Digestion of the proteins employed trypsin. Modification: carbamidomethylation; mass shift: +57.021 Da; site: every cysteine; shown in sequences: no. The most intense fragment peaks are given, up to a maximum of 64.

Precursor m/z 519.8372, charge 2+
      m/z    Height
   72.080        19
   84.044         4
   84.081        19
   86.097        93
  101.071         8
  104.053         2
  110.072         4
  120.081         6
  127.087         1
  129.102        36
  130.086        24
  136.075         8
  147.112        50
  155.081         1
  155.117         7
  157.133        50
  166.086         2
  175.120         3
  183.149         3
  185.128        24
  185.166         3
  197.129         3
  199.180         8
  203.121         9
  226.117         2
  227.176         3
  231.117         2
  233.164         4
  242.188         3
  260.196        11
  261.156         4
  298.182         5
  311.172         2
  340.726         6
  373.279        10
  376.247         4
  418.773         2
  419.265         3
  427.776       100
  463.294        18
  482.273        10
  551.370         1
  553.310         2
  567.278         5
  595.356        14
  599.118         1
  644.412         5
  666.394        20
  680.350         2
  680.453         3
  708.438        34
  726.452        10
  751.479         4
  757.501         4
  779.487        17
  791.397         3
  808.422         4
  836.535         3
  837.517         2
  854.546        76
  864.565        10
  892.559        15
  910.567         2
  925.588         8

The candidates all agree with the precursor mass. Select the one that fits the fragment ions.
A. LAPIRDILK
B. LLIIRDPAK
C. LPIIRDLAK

LAPIRDILK, choice A.

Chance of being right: 0.99
Assignments: 147.112 -> y1 | 260.196 -> y2 | 373.279 -> y3 | 644.412 -> y5 | 757.501 -> y6 | 854.546 -> y7 | 427.776 -> y7^2 | 925.588 -> y8 | 463.294 -> y8^2 | 185.128 -> b2 | 551.370 -> b5 | 666.394 -> b6 | 779.487 -> b7 | 892.559 -> b8 | 129.102 -> y1-H2O | 130.086 -> y1-NH3 | 242.188 -> y2-H2O | 836.535 -> y7-H2O | 837.517 -> y7-NH3 | 418.773 -> y7-H2O^2 | 419.265 -> y7-NH3^2 | 157.133 -> a2 | 751.479 -> a7 | 864.565 -> a8 | 199.180 -> int. IL-CO | 227.176 -> int. IL | 482.273 -> int. PIRD | 595.356 -> int. PIRDI | 708.438 -> int. PIRDIL | 84.081 -> K-NH3 immonium | 86.097 -> L/I immonium